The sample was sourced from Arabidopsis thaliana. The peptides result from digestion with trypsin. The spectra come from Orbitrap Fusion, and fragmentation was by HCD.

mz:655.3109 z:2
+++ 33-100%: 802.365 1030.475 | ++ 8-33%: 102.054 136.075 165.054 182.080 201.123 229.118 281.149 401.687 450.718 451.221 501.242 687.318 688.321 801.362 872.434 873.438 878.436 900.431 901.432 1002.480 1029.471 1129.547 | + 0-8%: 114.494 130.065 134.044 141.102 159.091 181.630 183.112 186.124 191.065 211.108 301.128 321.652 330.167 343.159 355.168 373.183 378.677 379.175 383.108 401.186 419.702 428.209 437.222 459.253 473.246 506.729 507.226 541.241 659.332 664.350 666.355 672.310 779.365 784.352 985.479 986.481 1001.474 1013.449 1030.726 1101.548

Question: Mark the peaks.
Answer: 182.080 y1 | 281.149 y2 | 373.183 b3 | 501.242 b4 | 687.318 b5 | 801.362 b6 | 401.186 b6^2 | 900.431 b7 | 450.718 b7^2 | 1029.471 b8 | 355.168 b3-H2O | 506.729 b8-NH3^2 | 473.246 a4 | 872.434 a7 | 1001.474 a8 | 343.159 internal NVE | 102.054 E immonium | 136.075 Y immonium | 159.091 W immonium

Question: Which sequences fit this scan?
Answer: RSEQWNVEVY
Estimated probability: 99%

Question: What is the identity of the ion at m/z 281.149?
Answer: The peak at m/z 281.149 belongs to y2, i.e. the last 2 residues (VY), charge 1+.

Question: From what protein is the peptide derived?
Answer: Ferredoxin--NADP reductase, leaf isozyme 1, chloroplastic (LFNR1, Q9FKW6), residues 351 to 360 (not unique: other genes encoding it, 4).

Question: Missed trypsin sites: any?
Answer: Yes; the enzyme missed 1, after R1.